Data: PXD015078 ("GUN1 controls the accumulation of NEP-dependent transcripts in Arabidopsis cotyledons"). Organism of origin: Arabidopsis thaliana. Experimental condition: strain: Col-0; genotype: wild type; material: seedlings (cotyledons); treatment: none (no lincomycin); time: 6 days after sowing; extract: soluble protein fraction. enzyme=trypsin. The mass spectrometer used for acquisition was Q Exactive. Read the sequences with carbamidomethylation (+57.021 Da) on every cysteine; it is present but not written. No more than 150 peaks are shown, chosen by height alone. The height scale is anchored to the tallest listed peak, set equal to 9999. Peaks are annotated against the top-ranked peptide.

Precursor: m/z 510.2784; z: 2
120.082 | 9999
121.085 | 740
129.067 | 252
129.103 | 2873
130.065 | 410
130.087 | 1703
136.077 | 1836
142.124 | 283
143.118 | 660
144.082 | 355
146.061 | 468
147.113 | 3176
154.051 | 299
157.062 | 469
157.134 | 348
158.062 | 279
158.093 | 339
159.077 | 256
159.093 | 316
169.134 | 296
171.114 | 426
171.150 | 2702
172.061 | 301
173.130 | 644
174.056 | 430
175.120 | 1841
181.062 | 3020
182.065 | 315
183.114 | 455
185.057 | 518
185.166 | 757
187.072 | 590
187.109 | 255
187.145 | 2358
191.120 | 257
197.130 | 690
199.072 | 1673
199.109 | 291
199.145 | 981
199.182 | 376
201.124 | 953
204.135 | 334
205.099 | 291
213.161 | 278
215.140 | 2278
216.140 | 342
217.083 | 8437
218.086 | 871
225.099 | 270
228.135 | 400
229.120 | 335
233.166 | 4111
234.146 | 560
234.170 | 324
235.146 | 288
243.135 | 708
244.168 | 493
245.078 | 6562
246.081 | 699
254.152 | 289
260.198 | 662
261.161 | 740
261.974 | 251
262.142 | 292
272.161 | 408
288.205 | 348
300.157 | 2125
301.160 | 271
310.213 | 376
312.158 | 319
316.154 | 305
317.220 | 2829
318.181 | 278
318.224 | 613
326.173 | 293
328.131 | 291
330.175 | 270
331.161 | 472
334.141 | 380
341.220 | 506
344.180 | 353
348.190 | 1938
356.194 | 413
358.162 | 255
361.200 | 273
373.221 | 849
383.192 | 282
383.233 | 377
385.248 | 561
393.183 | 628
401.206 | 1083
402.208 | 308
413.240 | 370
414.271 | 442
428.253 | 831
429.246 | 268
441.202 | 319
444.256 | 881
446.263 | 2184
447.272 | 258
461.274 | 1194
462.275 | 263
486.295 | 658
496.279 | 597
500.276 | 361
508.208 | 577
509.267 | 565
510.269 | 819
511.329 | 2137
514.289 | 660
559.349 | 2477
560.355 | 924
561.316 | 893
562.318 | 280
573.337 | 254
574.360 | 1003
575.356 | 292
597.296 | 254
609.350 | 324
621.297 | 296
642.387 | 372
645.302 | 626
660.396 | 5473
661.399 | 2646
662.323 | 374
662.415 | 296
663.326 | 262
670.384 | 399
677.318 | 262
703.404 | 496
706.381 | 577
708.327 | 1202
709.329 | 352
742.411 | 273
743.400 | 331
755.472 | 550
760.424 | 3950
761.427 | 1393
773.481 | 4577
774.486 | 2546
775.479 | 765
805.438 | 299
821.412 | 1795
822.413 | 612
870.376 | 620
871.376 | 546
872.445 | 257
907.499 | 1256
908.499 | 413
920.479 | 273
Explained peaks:
147.113,y1
262.142,y2
393.183,y3
508.208,y4
621.297,y5
708.327,y6
821.412,y7
920.479,y8
199.145,b2
129.103,y1-18
130.087,y1-17
171.150,a2
709.329,y6 M+1
822.413,y7 M+1
ID: VVLSIDMDK (0.90)
Monoisotopic mass: 1018.5369 Da; Error: +5.3 ppm; Share of listed intensity explained: 12%; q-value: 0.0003; Observed mass: 1018.542 Da; Stretches of unproven order: none